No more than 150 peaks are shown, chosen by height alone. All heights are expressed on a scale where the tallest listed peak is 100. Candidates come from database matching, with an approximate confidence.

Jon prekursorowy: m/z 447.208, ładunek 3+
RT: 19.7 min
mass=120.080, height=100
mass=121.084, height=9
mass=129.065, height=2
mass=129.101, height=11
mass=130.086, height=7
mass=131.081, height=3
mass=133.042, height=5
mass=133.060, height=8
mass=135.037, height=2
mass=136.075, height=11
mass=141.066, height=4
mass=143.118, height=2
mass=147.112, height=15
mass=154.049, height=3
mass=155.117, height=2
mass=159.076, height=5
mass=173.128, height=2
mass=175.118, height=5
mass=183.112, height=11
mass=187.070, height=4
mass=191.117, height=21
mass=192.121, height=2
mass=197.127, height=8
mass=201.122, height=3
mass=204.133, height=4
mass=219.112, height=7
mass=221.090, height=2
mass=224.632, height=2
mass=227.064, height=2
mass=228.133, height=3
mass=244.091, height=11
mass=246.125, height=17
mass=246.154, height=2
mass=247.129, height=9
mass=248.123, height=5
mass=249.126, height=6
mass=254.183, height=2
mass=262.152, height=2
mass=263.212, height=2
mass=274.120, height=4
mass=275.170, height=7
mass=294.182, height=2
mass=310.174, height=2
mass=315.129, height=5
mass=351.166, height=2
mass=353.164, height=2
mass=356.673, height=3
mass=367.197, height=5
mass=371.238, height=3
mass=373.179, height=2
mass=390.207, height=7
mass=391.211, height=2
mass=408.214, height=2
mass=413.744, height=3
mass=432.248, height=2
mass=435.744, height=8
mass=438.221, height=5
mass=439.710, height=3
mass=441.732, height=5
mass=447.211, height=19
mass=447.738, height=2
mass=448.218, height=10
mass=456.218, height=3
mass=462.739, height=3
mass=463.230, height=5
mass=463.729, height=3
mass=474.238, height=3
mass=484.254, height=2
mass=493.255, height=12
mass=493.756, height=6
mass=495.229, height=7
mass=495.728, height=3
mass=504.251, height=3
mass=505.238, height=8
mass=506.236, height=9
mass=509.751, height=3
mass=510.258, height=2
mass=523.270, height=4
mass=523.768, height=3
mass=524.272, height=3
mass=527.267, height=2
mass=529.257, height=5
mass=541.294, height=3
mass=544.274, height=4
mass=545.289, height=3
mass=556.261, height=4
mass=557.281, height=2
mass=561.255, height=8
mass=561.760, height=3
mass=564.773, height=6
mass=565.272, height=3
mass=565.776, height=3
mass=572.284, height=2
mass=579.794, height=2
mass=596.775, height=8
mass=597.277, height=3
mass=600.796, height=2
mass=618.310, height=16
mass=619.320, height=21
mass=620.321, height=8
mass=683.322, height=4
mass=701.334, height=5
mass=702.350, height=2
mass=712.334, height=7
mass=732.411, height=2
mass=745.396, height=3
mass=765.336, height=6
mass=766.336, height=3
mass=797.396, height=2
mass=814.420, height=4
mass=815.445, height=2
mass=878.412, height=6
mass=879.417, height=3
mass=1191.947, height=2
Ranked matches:
#1 FADQLM[Oxidation]NHGYK (prob. 0.99)
PTMs: oxidation on M6; Formula: C59H86N16O18S; Explained intensity: 48%; Cleavages seen: 9 of 10; Source protein: DNA mismatch repair protein (msh-6, Q9N3T8); Species: Caenorhabditis elegans
Assigned peaks:
m/z 120.080: Imm-F
m/z 191.117: a2
m/z 618.310: y5
m/z 147.112: y1
m/z 129.101: y1-H2O
m/z 244.091: int(DQ)
m/z 136.075: Imm-Y
m/z 121.084: Imm-F isotope
m/z 596.775: y10++
m/z 561.255: y9++
m/z 130.086: y1-NH3
m/z 219.112: b2
m/z 495.229: y8-NH3++
m/z 564.773: y10-CH4SO++
m/z 878.412: y7
m/z 765.336: y6
m/z 159.076: int(AD-CO)
m/z 315.129: int(ADQ)
m/z 367.197: y3
m/z 701.334: y6-CH4SO
m/z 529.257: y9-CH4SO++
m/z 814.420: y7-CH4SO
m/z 187.070: int(AD)
m/z 504.251: y4
m/z 439.710: y7++
m/z 495.728: y8-NH3++ isotope
m/z 879.417: y7 isotope
m/z 565.272: y10-CH4SO++ isotope
m/z 766.336: y6 isotope
m/z 561.760: y9++ isotope
m/z 597.277: y10++ isotope
m/z 565.776: y10-CH4SO++ 2nd isotope
m/z 310.174: y2
m/z 192.121: a2 isotope
m/z 557.281: b5-H2O
m/z 221.090: int(GY)

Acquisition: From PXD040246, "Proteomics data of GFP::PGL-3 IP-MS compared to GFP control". Taxonomy: Caenorhabditis elegans. Sample details: material: embryos; treatment: heat stress (26 °C); extract: GFP-Trap immunoprecipitation. Digestion of the proteins employed trypsin. The mass spectrometer used was Orbitrap Exploris 480, with HCD as the fragmentation method.